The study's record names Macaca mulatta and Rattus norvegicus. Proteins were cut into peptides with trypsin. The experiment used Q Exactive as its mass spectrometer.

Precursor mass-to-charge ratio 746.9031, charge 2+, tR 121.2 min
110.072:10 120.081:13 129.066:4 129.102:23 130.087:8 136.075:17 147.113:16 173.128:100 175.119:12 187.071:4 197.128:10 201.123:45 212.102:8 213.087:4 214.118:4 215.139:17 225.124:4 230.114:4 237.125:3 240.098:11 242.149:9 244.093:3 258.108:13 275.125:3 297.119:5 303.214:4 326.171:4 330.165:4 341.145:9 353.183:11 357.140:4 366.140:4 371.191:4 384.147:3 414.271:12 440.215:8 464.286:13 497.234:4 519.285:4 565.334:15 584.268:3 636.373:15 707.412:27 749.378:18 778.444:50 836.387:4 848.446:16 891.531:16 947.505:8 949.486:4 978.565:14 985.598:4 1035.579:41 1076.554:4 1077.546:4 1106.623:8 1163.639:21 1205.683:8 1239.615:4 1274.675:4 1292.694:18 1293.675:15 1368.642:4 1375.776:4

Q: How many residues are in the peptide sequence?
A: The peptide has 16 residues.

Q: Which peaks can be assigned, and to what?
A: 147.113 = y1, 464.286 = y4, 565.334 = y5, 636.373 = y6, 707.412 = y7, 778.444 = y8, 891.531 = y9, 978.565 = y10, 1035.579 = y11, 1106.623 = y12, 1163.639 = y13, 1292.694 = y14, 201.123 = b2, 330.165 = b3, 129.102 = y1-H2O, 130.087 = y1-NH3, 1274.675 = y14-H2O, 440.215 = b5-H2O, 497.234 = b6-H2O, 584.268 = b7-H2O, 173.128 = a2, 129.066 = int. GA, 187.071 = int. EG, 212.102 = int. ATG-H2O, 214.118 = int. AAA, 230.114 = int. ATG, 240.098 = int. EGA-H2O, 258.108 = int. EGA, 120.081 = imm. F

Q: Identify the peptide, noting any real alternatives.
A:
#1 TVEGAGSIAAATGFIK, 0.99